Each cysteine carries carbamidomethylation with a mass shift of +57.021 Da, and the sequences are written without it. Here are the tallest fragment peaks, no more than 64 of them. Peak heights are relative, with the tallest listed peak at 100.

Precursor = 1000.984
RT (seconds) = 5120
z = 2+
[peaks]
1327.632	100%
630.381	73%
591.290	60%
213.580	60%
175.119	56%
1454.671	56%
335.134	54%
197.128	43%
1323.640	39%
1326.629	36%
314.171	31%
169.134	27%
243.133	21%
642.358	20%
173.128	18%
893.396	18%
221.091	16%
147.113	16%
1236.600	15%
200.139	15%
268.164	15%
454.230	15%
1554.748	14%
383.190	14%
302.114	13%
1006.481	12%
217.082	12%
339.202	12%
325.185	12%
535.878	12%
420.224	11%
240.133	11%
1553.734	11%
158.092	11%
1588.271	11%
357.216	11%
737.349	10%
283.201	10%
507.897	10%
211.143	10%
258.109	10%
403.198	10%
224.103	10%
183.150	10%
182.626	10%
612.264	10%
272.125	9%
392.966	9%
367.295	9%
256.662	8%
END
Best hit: YGNIVMSGGTTMFPGIAER
Match confidence: 0.90
Alternative assignments: none
Intensity explained: 32%; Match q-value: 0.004; Precursor neutral mass: 1999.953 Da; Termini: one end was not made by the enzyme
Annotation: 158.092 (y1-NH3); 175.119 (y1); 221.091 (b2); 268.164 (internal PGI); 314.171 (internal IAE); 335.134 (b3); 339.202 (internal PGIA); 642.358 (y6); 1236.600 (y12); 1323.640 (y13); 1454.671 (y14); 1553.734 (y15); 1554.748 (y15 13C)

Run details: Sample from Saccharomyces cerevisiae. Conditions of this sample: medium: YPD. The digestion used trypsin. The measurements were made on Q Exactive HF.